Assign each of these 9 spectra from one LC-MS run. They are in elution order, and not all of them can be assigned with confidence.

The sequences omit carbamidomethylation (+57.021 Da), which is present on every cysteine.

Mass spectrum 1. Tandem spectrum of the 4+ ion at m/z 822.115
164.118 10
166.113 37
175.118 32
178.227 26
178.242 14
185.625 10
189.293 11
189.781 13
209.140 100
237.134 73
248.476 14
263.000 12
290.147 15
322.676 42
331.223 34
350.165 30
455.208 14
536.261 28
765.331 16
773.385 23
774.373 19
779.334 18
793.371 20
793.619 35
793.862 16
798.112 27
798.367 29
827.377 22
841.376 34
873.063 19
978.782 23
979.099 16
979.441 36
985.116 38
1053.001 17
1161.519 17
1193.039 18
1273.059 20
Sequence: HVMSVHAS(ph)GDASHTARDEVDAAESTPTDRR [speculative]; or HVMSVHASGDASHTARDEVDAAEST(ph)PTDRR [speculative]; or HVMSVHASGDAS(ph)HTARDEVDAAESTPTDRR [speculative]; or HVMS(ph)VHASGDASHTARDEVDAAESTPTDRR [speculative]
Peak identities (best match): 166.113 is y2 2+, 175.118 is y1, 209.140 is a2, 237.134 is b2, 322.676 is y5 2+, 331.223 is y2, 350.165 is b3-H2O, 455.208 is b4, 536.261 is b5-H2O, 1161.519 is b12-H3PO4

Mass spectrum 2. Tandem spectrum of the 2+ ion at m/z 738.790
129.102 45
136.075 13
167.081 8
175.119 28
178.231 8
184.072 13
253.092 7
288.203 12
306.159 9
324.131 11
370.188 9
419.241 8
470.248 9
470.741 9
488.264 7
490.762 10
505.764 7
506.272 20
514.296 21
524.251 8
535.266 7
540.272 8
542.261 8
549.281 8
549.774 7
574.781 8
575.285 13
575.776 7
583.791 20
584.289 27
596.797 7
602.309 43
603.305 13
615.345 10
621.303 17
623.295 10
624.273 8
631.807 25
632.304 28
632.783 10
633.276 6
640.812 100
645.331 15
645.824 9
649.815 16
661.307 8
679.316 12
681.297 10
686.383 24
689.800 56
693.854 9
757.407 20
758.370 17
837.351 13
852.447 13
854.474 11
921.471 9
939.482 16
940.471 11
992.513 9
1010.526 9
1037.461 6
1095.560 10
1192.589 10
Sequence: GGS(ph)SASLHNS(ph)LMR [good]; or GGSS(ph)ASLHNS(ph)LMR [speculative]
Peak identities (best match): 175.119 is y1, 184.072 is b3-H3PO4, 306.159 is y2, 370.188 is y6-H3PO4 2+, 419.241 is y3, 470.248 is y8-H3PO4 2+, 488.264 is y4-H3PO4, 505.764 is y9-H3PO4 2+, 542.261 is b7-H3PO4, 549.281 is y10-H3PO4 2+, 602.309 is y5-H3PO4, 632.783 is y11-H3PO4 2+, 679.316 is b8-H3PO4, 689.800 is precursor-H3PO4 2+, 837.351 is y6, 852.447 is y7-H3PO4, 939.482 is y8-H3PO4, 1010.526 is y9-H3PO4, 1037.461 is y8

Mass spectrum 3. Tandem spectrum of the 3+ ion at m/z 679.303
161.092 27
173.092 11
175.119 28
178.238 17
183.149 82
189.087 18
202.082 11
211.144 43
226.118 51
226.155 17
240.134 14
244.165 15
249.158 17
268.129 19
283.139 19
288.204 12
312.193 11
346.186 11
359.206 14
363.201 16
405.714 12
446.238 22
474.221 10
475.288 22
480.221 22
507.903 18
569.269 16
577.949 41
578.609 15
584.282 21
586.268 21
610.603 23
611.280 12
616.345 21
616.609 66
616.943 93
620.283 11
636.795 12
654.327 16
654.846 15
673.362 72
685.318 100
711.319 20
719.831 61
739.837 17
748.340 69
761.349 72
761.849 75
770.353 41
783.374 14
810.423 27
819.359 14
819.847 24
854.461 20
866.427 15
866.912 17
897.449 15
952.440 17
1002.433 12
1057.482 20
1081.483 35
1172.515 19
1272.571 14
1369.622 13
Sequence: TSPLTS(ph)PTNCSHGGLSPSR [firm]
Peak identities: 161.092 is a2, 175.119 is y1, 189.087 is b2, 268.129 is b3-H2O, 312.193 is internal-PLT, 359.206 is y3, 405.714 is y8 2+, 446.238 is y4, 586.268 is y11 2+, 616.345 is y6, 616.609 is y17 3+, 616.943 is y17 3+ isotope, 636.795 is y12 2+, 673.362 is y7, 685.318 is y13 2+, 719.831 is y14-H3PO4 2+, 770.353 is y15-H3PO4 2+, 810.423 is y8, 897.449 is y9, 1057.482 is y10, 1272.571 is y12, 1369.622 is y13

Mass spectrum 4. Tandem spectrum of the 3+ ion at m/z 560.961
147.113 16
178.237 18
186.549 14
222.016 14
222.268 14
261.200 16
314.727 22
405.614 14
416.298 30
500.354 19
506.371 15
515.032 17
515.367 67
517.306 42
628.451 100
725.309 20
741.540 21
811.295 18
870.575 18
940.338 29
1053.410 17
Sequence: KT(ph)SGNQDEILVIRK [tentative]; or KTS(ph)GNQDEILVIRK [speculative]
Peak identities (best match): 147.113 is y1, 314.727 is y5 2+, 416.298 is y3, 515.367 is y4, 628.451 is y5, 741.540 is y6, 811.295 is b7, 870.575 is y7, 940.338 is b8, 1053.410 is b9

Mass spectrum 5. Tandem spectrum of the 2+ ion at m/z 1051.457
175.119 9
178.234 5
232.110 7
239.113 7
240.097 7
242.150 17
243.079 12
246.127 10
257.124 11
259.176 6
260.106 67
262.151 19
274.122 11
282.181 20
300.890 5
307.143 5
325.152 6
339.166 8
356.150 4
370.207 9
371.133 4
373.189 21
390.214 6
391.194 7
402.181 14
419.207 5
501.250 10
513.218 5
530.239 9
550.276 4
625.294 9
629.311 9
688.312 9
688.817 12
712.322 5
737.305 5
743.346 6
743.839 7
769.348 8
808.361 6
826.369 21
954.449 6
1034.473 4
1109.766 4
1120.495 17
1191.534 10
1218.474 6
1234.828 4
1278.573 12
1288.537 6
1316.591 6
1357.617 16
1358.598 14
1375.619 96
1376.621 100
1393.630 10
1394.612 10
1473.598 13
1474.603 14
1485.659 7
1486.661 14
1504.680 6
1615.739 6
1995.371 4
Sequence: VCLQQPSAS(ph)PQGGSSFESR [firm]
Peak identities: 175.119 is y1, 232.110 is a2, 242.150 is internal-LQ, 246.127 is internal-CL-CO, 257.124 is internal-QQ, 260.106 is b2, 262.151 is y2, 274.122 is internal-CL, 370.207 is internal-LQQ, 373.189 is b3, 391.194 is y3, 402.181 is internal-CLQ, 501.250 is b4, 530.239 is internal-CLQQ, 625.294 is y5, 629.311 is b5, 688.312 is y14-H3PO4 2+, 688.817 is y14-H3PO4 2+ isotope, 712.322 is y6, 737.305 is y14 2+, 769.348 is y7, 808.361 is y8-H2O, 826.369 is y8, 1120.495 is y11-H3PO4, 1191.534 is y12-H3PO4, 1218.474 is y11, 1278.573 is y13-H3PO4, 1375.619 is y14-H3PO4, 1376.621 is y14-H3PO4 isotope, 1473.598 is y14, 1474.603 is y14 isotope

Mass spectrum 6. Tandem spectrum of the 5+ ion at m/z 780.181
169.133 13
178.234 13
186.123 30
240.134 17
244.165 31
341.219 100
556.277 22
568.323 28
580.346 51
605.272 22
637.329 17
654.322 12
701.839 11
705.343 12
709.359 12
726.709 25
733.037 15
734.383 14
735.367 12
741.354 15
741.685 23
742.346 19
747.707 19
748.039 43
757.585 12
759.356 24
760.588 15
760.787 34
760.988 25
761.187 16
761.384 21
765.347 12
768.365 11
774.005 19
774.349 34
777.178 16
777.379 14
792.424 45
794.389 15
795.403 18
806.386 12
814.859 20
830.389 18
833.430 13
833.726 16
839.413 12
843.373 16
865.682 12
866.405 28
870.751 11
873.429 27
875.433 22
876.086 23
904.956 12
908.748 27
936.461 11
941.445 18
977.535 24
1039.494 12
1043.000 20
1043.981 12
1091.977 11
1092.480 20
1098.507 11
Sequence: LSRGS(ph)IDREDGSFQGPTGNQHIYQPVGKPDPAAPPK [tentative]; or LS(ph)RGSIDREDGSFQGPTGNQHIYQPVGKPDPAAPPK [tentative]
Peak identities (best match): 240.134 is internal-PAA, 244.165 is y2, 341.219 is y3, 556.277 is b10-H3PO4 2+, 580.346 is y6, 605.272 is b10 2+, 701.839 is b13-H3PO4 2+, 760.588 is precursor-H3PO4 5+, 760.787 is precursor-H3PO4 5+ isotope, 760.988 is precursor-H3PO4 5+ 2nd isotope, 761.187 is precursor-H3PO4 5+ 3rd isotope, 774.005 is b21 3+, 792.424 is y8, 794.389 is b15-H3PO4 2+, 814.859 is b14 2+, 843.373 is b15 2+, 908.748 is b24 3+, 977.535 is y10, 1043.000 is b20-H3PO4 2+, 1091.977 is b20 2+, 1092.480 is b20 2+ isotope

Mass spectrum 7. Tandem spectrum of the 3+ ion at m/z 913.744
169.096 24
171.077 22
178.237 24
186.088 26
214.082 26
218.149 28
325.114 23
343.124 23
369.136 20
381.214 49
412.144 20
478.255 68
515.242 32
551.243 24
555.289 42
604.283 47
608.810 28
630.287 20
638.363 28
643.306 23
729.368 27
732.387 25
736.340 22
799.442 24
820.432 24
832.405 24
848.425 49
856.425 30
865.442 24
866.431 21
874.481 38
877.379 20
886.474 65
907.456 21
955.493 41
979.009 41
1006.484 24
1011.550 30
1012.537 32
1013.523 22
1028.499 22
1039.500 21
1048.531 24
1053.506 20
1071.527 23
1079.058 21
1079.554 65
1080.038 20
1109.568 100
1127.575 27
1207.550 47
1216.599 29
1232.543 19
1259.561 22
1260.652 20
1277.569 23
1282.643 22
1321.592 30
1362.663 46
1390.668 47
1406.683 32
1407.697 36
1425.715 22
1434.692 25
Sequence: TS(ph)SESIYSRPGSSIPGS(ph)PGHTIYAK [tentative]; or T(ph)SSESIYSRPGSSIPGS(ph)PGHTIYAK [speculative]; or TSS(ph)ESIYSRPGSSIPGS(ph)PGHTIYAK [speculative]
Peak identities (best match): 171.077 is b2-H3PO4, 218.149 is y2, 381.214 is y3, 478.255 is y9-H3PO4 2+, 555.289 is y11-H3PO4 2+, 604.283 is y11 2+, 886.474 is y8, 955.493 is y9-H3PO4, 979.009 is y19-H3PO4 2+, 1012.537 is y10-H3PO4, 1079.058 is y21-H3PO4 2+, 1109.568 is y11-H3PO4, 1207.550 is y11, 1321.592 is b13-H3PO4, 1390.668 is y13-NH3, 1434.692 is b14-H3PO4

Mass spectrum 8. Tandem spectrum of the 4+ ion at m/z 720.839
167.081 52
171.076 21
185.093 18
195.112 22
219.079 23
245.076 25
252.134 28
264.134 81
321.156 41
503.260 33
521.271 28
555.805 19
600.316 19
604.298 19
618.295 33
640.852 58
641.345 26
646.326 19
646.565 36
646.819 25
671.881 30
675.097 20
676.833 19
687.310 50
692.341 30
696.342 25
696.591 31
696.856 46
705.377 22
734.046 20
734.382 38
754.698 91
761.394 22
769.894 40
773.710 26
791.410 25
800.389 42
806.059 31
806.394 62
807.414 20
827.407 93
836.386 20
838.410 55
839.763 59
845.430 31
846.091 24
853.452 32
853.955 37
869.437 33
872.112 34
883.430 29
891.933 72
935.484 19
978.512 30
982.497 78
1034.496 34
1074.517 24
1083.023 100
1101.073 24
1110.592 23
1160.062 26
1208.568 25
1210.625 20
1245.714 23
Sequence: ISS(ph)PPGPPGDLEDEEGLKHLQQEAEK [fair]; or IS(ph)SPPGPPGDLEDEEGLKHLQQEAEK [speculative]
Peak identities (best match): 195.112 is internal-PP, 245.076 is internal-ED, 252.134 is internal-PPG, 503.260 is internal-PPGPPG, 521.271 is b6-H3PO4, 555.805 is y9 2+, 604.298 is y5, 640.852 is y11 2+, 696.342 is precursor-H3PO4 4+, 696.591 is precursor-H3PO4 4+ isotope, 696.856 is y12-NH3 2+, 705.377 is y12 2+, 754.698 is y20 3+, 769.894 is y13 2+, 773.710 is y21 3+, 806.059 is y22 3+, 806.394 is y22 3+ isotope, 827.407 is y14 2+, 838.410 is y23 3+, 845.430 is y7, 891.933 is y15 2+, 982.497 is y8, 1034.496 is y18 2+, 1074.517 is y19-NH3 2+, 1083.023 is y19 2+, 1110.592 is y9, 1160.062 is y21 2+

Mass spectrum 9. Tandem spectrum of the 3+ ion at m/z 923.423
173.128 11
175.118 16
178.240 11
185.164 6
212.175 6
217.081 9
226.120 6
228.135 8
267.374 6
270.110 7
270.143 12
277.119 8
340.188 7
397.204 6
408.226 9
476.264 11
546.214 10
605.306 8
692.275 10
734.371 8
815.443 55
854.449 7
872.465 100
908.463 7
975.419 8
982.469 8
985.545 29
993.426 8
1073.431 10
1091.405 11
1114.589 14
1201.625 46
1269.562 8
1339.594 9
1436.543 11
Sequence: KGS(ph)LS(ph)IEDTFESISELGPLELMGR [tentative]; or KGSLS(ph)IEDT(ph)FESISELGPLELMGR [speculative]; or KGS(ph)LSIEDT(ph)FESISELGPLELMGR [speculative]
Peak identities (best match): 175.118 is y1, 217.081 is internal-DT, 277.119 is internal-FE, 340.188 is internal-PLE, 397.204 is internal-ELGP, 408.226 is y7 2+, 476.264 is y4, 605.306 is y5, 815.443 is y7, 854.449 is y8-H2O, 872.465 is y8, 985.545 is y9, 993.426 is b9-H3PO4, 1091.405 is b9, 1114.589 is y10, 1201.625 is y11, 1436.543 is b12-H2O

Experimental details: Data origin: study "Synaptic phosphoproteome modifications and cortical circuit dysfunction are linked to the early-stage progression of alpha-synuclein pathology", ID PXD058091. Biological source: Mus musculus. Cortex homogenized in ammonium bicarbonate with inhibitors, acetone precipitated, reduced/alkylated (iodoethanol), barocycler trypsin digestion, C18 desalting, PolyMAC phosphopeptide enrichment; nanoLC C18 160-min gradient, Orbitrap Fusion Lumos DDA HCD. Sample conditions: strain: C57; material: sensorimotor cortex homogenate; treatment: alpha-synuclein preformed fibrils; time: 3 months post-injection; extract: phosphopeptide enrichment (PolyMAC). Proteins were digested with trypsin. For these measurements the instrument was Orbitrap Fusion Lumos and fragmentation was done by HCD.